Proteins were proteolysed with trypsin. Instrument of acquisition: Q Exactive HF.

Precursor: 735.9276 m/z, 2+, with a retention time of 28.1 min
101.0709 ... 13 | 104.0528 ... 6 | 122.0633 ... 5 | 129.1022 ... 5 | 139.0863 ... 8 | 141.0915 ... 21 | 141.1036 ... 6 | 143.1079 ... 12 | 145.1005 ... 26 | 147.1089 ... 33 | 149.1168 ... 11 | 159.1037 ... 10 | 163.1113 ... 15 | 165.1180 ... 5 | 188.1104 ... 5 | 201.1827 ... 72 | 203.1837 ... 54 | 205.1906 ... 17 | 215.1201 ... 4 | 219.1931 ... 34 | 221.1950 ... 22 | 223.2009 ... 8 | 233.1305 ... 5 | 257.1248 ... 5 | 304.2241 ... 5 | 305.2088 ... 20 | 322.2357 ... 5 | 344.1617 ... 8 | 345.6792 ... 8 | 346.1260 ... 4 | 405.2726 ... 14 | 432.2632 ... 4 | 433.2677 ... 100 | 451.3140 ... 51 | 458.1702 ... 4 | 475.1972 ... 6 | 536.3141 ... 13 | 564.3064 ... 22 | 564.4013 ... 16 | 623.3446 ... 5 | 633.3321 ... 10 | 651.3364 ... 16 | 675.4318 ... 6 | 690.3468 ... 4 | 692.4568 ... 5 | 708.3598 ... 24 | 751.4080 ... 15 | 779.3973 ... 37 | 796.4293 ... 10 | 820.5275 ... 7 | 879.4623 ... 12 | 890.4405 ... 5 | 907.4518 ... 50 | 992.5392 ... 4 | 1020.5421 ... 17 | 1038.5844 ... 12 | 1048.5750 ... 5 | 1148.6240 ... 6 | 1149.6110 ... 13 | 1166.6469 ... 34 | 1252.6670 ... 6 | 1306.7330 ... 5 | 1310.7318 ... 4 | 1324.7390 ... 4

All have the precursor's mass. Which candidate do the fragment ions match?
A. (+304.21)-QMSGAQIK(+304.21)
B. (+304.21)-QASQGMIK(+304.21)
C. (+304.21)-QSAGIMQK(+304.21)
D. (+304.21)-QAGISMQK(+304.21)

(+304.21)-QMSGAQIK(+304.21), option A.

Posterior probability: 99%
Assigned peaks: b1 = 433.27; y1 = 451.31; b6 = 907.45; b5 = 779.40; b4 = 708.36; b2 = 564.31; cleaved tag = 305.21; b7 = 1020.54; y2 = 564.40; b3 = 651.34; a1 = 405.27; a2 = 536.31; imm. Q = 101.07; a6 = 879.46; y7 = 1038.58; b3-H2O = 633.33; imm. M = 104.05; y3-NH3 = 675.43; int(GAQ) = 257.12; y3 = 692.46; a3 = 623.34; b4-H2O = 690.35; a7 = 992.54